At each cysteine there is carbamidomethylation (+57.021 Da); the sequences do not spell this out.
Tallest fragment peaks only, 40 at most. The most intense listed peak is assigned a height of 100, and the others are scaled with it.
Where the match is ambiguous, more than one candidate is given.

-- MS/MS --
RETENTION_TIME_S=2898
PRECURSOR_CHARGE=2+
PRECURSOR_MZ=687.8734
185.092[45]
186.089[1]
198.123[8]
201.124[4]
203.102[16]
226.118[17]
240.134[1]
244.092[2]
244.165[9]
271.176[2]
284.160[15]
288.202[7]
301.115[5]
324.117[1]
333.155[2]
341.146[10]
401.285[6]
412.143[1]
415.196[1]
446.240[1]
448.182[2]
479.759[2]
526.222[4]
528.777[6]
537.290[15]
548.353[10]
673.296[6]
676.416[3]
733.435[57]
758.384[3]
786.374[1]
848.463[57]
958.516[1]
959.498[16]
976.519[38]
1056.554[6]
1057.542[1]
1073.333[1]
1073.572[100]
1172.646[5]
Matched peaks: 288.202 y2 | 401.285 y3 | 548.353 y4 | 676.416 y5 | 733.435 y6 | 848.463 y7 | 976.519 y8 | 1073.572 y9 | 537.290 y9++ | 1172.646 y10 | 203.102 b2 | 271.176 y2-NH3 | 958.516 y8-H2O | 959.498 y8-NH3 | 479.759 y8-H2O++ | 1056.554 y9-NH3 | 528.777 y9-NH3++ | 185.092 b2-H2O | 284.160 b3-H2O | 186.089 internal GQ | 198.123 internal PQ-CO | 201.124 internal TV | 226.118 internal PQ | 244.092 internal QD | 301.115 internal QDG | 333.155 internal GQF | 341.146 internal PQD | 446.240 internal GQFI | 448.182 internal DGQF | 526.222 internal PQDGQ | 673.296 internal PQDGQF
Potential peptides: {"TTVPQDGQFILR": "confident, 99%"}
Formula: C61H99N17O19
Mass error: +1.4 ppm
Explained intensity: 96%
Bond coverage: 9 of 11
Protein: Thioredoxin domain-containing protein (LMXM_36_3090, E9AT87)
Location: 707-718
Species: Leishmania mexicana
Order taken from the database: L11-R12

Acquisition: Material from Leishmania mexicana MHOM/GT/2001/U1103 was analysed. Recorded for this sample: strain: MHOM/GT/2001/U1103 Cas9 T7; material: flagellar skeletons (axonemes) of promastigotes; genotype: parental (Cas9 T7); extract: detergent- and salt-insoluble flagellar skeleton fraction. The sample was digested using trypsin. Which instrument and fragmentation? Q Exactive and HCD.